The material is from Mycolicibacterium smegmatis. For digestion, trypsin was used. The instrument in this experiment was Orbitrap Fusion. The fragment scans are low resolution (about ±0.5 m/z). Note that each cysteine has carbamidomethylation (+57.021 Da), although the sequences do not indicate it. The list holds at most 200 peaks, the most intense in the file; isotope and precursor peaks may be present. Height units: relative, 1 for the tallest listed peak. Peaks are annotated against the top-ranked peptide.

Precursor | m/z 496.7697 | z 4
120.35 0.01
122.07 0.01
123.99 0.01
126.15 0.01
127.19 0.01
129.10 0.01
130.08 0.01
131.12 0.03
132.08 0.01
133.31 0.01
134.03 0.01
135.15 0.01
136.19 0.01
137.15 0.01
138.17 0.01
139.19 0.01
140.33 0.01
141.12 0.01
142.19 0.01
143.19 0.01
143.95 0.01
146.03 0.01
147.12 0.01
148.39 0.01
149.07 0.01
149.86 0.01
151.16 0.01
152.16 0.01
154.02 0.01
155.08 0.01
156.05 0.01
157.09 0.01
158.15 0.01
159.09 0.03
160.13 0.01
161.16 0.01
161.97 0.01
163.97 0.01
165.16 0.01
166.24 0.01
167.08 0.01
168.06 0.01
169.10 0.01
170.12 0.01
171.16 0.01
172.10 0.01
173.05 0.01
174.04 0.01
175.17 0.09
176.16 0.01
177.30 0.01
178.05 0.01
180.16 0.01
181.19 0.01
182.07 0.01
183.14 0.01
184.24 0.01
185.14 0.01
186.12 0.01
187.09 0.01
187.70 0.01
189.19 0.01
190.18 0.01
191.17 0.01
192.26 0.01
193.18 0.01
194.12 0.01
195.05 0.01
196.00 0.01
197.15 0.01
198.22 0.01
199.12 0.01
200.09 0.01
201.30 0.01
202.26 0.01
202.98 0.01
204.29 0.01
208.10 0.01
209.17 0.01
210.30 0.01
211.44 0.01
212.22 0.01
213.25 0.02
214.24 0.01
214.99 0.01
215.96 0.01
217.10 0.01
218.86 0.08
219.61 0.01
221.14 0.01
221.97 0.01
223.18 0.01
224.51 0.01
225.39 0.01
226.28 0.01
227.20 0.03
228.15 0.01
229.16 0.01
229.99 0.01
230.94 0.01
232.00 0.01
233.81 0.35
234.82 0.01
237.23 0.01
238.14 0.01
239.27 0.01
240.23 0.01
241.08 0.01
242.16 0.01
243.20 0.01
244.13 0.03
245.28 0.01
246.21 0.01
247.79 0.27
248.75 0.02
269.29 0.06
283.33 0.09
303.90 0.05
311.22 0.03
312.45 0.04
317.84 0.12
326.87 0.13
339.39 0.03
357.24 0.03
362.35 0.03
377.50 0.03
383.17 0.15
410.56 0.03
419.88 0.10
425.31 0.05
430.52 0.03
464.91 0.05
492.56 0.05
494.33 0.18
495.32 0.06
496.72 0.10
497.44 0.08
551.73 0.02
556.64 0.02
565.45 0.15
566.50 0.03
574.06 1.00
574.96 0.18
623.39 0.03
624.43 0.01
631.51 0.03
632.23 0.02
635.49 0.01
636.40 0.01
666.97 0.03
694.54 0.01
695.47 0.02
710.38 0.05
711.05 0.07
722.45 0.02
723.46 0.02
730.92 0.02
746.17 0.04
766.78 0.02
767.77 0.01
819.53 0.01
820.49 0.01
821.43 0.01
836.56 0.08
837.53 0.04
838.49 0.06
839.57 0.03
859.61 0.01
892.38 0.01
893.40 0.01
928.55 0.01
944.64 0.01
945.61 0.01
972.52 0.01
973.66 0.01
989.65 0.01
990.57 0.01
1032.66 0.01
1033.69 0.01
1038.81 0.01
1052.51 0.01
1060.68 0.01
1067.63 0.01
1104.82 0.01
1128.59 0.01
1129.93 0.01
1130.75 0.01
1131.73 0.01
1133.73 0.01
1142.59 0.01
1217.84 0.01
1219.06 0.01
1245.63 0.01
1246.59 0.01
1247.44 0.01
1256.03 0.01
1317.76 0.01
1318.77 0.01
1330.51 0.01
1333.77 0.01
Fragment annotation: y1 +R 175.17, y3 +HL 425.31, y3^2+ 213.25, y7 836.56, y10^2+ +PGR 574.06, y10^3+ 383.17, y11^2+ +D 631.51, y12^2+ +A 666.97, y13^2+ +S 710.38, y14^2+ +A 746.17, b2 +SR 244.13, b3 +L 357.24, b4 +H 494.33, b4^2+ 247.79, b5 +A 565.45, b5^2+ 283.33, b6^2+ +S 326.87, b7^2+ +A 362.35, b8 +D 838.49, b8^2+ 419.88, b12^2+ 623.39, b2-NH3 227.20, b6-H2O^2+ 317.84, a7 695.47, b4 isotope 495.32, b5 isotope 566.50, y7 isotope 837.53, b8 isotope 839.57
Sequence: SRLHASADPGRPTNVHLR (almost certain)
Mods: none | Formula: C83H138N32O25 | Monoisotopic mass: 1983.0511 Da | Error: -0.7 ppm | Share of listed intensity explained: 59% | Bond coverage: 11 of 17 | Taxon: Mycolicibacterium smegmatis | Observed mass: 1983.050 Da | Order not shown by the fragments: S1-R2, P9-R11, T13-V15, H16-L17